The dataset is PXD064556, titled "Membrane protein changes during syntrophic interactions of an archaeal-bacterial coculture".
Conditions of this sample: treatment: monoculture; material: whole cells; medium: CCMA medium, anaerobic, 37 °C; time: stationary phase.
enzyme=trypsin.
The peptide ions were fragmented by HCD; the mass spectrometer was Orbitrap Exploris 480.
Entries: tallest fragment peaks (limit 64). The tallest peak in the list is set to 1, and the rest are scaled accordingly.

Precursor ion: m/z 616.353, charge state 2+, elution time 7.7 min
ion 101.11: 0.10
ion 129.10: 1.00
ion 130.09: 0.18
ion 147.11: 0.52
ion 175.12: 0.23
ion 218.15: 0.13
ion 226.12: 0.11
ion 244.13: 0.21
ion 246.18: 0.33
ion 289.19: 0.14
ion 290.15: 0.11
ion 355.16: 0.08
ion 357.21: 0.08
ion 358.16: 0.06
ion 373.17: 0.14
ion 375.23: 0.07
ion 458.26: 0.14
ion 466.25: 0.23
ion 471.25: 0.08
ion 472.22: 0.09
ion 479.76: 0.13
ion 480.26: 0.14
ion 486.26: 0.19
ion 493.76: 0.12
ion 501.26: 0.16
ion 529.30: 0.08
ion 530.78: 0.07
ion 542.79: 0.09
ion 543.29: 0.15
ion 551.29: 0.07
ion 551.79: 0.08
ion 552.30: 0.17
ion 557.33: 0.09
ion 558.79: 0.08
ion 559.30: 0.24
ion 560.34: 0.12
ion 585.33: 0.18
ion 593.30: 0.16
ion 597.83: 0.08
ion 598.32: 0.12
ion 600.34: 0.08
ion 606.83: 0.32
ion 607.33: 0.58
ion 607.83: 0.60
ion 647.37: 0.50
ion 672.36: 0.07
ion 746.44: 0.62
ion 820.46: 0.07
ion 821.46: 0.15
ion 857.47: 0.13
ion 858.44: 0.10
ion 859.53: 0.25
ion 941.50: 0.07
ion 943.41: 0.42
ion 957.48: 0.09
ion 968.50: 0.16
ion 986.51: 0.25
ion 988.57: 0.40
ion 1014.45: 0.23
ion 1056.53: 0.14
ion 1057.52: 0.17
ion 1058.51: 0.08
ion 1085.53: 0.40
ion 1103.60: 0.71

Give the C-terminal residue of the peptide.
Lysine (K).

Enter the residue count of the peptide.
Residue count: 11.

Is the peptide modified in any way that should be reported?
No, nothing to report.

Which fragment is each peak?
147.11 (y1), 246.18 (y2), 375.23 (y3), 560.34 (y5), 647.37 (y6), 746.44 (y7), 859.53 (y8), 988.57 (y9), 1103.60 (y10), 552.30 (y10^2+), 244.13 (b2), 373.17 (b3), 486.26 (b4), 585.33 (b5), 672.36 (b6), 857.47 (b8), 986.51 (b9), 493.76 (b9^2+), 543.29 (b10^2+), 129.10 (y1-H2O), 130.09 (y1-NH3), 357.21 (y3-H2O), 226.12 (b2-H2O), 355.16 (b3-H2O), 968.50 (b9-H2O), 101.11 (a1), 458.26 (a4), 557.33 (a5), 607.83 (parent-NH3^2+), 358.16 (DEI internal)

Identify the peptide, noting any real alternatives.
1. KDEIVSGKEVK | 99%

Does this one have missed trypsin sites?
2 missed, following K1 and K8.

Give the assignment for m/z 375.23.
The ion y3 accounts for m/z 375.23: the last 3 residues (EVK), charge 1+.

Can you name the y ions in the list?
y1, y2, y3, y5, y6, y7, y8, y9 and y10.

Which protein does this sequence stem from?
Phosphoribosylformylglycinamidine cyclo-ligase (purM, Q6LXU3, Methanococcus maripaludis), residues 157 to 167.